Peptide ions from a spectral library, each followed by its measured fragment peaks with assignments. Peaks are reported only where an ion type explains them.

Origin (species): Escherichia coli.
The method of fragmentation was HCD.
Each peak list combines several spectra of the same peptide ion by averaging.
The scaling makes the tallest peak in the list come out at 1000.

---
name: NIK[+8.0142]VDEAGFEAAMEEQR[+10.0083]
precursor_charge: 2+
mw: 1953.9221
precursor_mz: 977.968
mz: [1591.688, 1492.620, 1377.594, 1248.553, 1177.515, 1120.494, 973.424, 844.383, 773.348, 463.311, 442.227, 351.211, 313.185, 228.134, 200.139, 185.127, 120.081, 101.071]
intensity: [177, 289, 207, 289, 383, 106, 174, 294, 141, 180, 143, 92, 361, 250, 1000, 356, 260, 119]
ann: ["y14", "y13", "y12", "y11", "y10", "y9", "y8", "y7", "y6", "b4", "y3", "int. K[+8.0142]VD", "y2", "b2", "a2", "y1", "Imm-F", "Imm-Q"]
Match confidence: 99%